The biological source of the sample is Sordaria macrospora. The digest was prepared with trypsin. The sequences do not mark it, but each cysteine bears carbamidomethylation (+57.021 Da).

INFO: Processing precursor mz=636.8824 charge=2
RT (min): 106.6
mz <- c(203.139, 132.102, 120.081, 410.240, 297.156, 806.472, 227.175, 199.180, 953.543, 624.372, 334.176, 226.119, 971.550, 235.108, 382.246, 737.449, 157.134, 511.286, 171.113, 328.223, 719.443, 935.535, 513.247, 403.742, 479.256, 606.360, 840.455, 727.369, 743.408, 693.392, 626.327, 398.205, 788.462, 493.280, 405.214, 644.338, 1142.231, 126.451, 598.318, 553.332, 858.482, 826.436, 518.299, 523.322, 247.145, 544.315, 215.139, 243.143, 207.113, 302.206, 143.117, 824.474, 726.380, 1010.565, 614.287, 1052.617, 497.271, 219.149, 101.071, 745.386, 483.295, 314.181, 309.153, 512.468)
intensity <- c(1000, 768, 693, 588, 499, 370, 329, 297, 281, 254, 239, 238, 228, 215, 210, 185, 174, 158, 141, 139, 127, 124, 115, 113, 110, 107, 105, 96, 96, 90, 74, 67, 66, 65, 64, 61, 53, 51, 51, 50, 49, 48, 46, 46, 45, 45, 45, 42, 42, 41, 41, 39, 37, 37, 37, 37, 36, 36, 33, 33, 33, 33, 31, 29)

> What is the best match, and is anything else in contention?
1) ILTPQALSFVAL - 0.99

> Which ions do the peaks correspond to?
imm Q = 101.071, imm F = 120.081, y1 = 132.102, VA-CO internal = 143.117, VA internal = 171.113, a2 = 199.180, y2 = 203.139, SF-CO internal = 207.113, LT internal = 215.139, FV-CO internal = 219.149, PQ internal = 226.119, b2 = 227.175, SF internal = 235.108, FV internal = 247.145, PQA internal = 297.156, y3 = 302.206, b3 = 328.223, SFV internal = 334.176, TPQA internal = 398.205, SFVA internal = 405.214, PQAL internal = 410.240, PQALS internal = 497.271, y5-H2O = 518.299, b5 = 553.332, b6-H2O = 606.360, b6 = 624.372, PQALSF internal = 644.338, b7-H2O = 719.443, b7 = 737.449, b8-H2O = 806.472, b8 = 824.474, b9-H2O = 953.543, b9 = 971.550, b10-H2O = 1052.617

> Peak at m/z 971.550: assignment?
The peak at m/z 971.550 comes from b9, that is, the first 9 residues (ILTPQALSF), charge 1+.

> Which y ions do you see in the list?
y1, y2 and y3.

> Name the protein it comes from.
Malate synthase (SMACR_05223, A0A8S8ZTF3), residues 24 to 35.

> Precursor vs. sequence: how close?
The calculated m/z equals 636.8817; accordingly, the error equals +1.0 ppm.